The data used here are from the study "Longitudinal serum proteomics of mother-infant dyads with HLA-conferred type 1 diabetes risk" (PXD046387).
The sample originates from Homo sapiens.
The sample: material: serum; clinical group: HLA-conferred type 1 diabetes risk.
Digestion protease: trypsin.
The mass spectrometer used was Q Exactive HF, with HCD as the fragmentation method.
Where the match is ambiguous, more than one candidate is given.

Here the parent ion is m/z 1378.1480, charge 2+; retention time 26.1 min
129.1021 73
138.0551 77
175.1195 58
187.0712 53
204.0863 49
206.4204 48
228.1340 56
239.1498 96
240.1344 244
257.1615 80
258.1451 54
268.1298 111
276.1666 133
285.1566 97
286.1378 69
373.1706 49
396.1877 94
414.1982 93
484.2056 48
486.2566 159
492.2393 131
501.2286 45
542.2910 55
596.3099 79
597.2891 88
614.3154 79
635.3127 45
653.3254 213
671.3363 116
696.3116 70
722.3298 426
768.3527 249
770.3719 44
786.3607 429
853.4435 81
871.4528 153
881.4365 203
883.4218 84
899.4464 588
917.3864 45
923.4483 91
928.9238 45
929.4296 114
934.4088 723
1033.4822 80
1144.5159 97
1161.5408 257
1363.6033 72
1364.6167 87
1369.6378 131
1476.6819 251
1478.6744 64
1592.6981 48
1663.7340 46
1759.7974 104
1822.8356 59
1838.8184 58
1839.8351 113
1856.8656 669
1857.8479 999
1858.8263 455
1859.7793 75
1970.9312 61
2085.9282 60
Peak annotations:
y1: 175.1195
y2: 276.1666
y4: 492.2393
y6: 722.3298
y8: 934.4088
y9: 1033.4822
y10: 1161.5408
y12: 1363.6033
y13: 1476.6819
y16: 1759.7974
y17: 1856.8656
y17++: 928.9238
b2: 187.0712
b3: 286.1378
b4: 414.1982
b5: 542.2910
b6: 671.3363
b7: 786.3607
b8: 899.4464
y8-NH3: 917.3864
y10-NH3: 1144.5159
y17-H2O: 1838.8184
y17-NH3: 1839.8351
b3-H2O: 268.1298
b4-H2O: 396.1877
b6-H2O: 653.3254
b7-H2O: 768.3527
b8-H2O: 881.4365
a3: 258.1451
a8: 871.4528
prec-NH3++: 1369.6378
int(VQ): 228.1340
int(QK): 257.1615
int(GVQ): 285.1566
int(KED): 373.1706
int(KEDI): 486.2566
int(QKED): 501.2286
y12 isotope: 1364.6167
Proposed peptide: EGVQKEDIPPADLSDQVPDTESETR
Match probability: 99%
Molecular formula: C114H183N31O48
Calculated mass: 2754.2832 Da
Precursor mass error: -0.6 ppm
Intensity explained: 66%
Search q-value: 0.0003
Source protein: Complement C3 (C3, P01024)
Residues: 955-979
Taxon: Homo sapiens
Residues the ladder does not order: E1-G2, P10-D12, S14-D15, P18-D19, T20-E21, S22-E23